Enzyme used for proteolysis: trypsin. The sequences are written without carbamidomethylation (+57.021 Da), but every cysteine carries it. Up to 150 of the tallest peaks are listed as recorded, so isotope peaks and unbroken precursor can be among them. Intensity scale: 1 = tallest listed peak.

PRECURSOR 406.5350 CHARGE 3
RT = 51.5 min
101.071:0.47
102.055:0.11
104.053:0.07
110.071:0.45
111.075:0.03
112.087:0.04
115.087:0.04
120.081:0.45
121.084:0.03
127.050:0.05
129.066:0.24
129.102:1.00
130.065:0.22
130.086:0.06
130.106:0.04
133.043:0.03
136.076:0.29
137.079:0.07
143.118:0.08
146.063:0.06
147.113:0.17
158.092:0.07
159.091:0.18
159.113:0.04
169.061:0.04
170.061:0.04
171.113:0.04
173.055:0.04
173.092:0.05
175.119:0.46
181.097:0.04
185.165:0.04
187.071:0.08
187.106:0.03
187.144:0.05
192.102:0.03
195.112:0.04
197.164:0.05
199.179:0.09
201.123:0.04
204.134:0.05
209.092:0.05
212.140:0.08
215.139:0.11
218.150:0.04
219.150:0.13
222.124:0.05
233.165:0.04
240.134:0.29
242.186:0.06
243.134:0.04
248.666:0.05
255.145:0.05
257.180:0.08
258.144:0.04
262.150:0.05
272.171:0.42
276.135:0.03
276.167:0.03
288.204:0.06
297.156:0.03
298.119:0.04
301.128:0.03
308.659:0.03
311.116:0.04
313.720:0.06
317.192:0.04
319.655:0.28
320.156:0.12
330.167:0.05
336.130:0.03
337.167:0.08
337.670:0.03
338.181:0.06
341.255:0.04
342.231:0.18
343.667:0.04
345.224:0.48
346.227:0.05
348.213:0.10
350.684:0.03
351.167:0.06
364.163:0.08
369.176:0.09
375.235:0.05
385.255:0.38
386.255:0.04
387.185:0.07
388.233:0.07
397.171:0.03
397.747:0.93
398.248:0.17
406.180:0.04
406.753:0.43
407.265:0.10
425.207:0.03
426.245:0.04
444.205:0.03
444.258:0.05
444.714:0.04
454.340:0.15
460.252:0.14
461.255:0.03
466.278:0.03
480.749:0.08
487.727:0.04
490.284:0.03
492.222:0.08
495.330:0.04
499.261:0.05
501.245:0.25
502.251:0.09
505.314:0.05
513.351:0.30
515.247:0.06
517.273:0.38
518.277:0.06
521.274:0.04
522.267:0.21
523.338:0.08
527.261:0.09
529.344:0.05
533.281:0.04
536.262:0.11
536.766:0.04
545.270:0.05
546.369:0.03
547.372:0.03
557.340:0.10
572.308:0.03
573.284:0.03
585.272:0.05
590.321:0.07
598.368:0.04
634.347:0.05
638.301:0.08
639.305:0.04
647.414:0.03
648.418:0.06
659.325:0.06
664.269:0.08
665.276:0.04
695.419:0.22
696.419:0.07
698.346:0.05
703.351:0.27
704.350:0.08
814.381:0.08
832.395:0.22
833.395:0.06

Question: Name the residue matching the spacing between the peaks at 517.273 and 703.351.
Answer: The match is tryptophan (W): gap 186.078, residue mass 186.079.

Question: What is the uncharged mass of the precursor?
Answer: Result 1216.583 Da; calc: (m/z − 1.00728) × 3.

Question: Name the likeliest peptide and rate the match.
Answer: GAEKEWGDGIR - firm

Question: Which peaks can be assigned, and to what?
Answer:
y_3+ 345.224
a_2+ 101.071
y_1+ 175.119
y_5+ 517.273
y_6+ 703.351
internal KEWG 501.245
b_2+ 129.066
y_7+ 832.395
immonium W 159.091
y_4+ 460.252
y_9-H2O++ 536.262
immonium E 102.055
b_4-NH3+ 369.176
internal KEWG 13C 502.251
y_6+ 13C 704.350
y_8++ 480.749
y_7-H2O+ 814.381
y_1-NH3+ 158.092
internal EKE 387.185
y_7+ 13C 833.395
y_5+ 13C 518.277
b_6++ 351.167
b_5+ 515.247
y_2+ 288.204
y_9++ 545.270
y_3+ 13C 346.227
y_5-H2O+ 499.261
y_9-H2O++ 13C 536.766
y_6-NH3++ 343.667
immonium R-NH3 112.087
y_4+ 13C 461.255

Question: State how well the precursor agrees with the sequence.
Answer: Calculated m/z 406.5352 implies an error of -0.4 ppm.